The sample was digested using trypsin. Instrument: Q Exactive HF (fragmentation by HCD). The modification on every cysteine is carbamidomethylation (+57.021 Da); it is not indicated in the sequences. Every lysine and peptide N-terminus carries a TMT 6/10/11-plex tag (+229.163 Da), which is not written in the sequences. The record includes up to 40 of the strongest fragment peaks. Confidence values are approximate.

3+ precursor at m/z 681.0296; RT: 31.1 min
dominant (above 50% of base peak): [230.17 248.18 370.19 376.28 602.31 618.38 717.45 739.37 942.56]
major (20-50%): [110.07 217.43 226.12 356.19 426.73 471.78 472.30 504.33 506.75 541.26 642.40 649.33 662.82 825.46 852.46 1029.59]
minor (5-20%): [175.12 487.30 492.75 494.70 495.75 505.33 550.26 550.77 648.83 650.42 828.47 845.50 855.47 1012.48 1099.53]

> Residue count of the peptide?
Number of residues: 13.

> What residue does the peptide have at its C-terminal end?
The residue is lysine (K).

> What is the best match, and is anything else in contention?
{"WADHLCSPQVNQK": 0.99}

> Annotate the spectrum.
110.07 imm H, 226.12 int. PQ, 230.17 intact tag, 370.19 b4^2, 376.28 y1, 426.73 b5^2, 471.78 y6^2, 487.30 y2-NH3, 504.33 y2, 506.75 b6^2, 541.26 b7-H2O^2, 550.26 b7^2, 602.31 b3, 618.38 y3, 662.82 b9^2, 717.45 y4, 739.37 b4, 828.47 y5-NH3, 845.50 y5, 852.46 b5, 942.56 y6, 1012.48 b6, 1029.59 y7, 1099.53 b7

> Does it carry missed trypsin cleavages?
No, none.

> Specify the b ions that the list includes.
b3, b4, b5, b6, b7 and b9.

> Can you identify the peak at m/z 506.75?
The annotation at m/z 506.75 is b6^2, which stands for the first 6 residues (WADHLC), charge 2+.

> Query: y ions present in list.
y1, y2, y3, y4, y5, y6 and y7.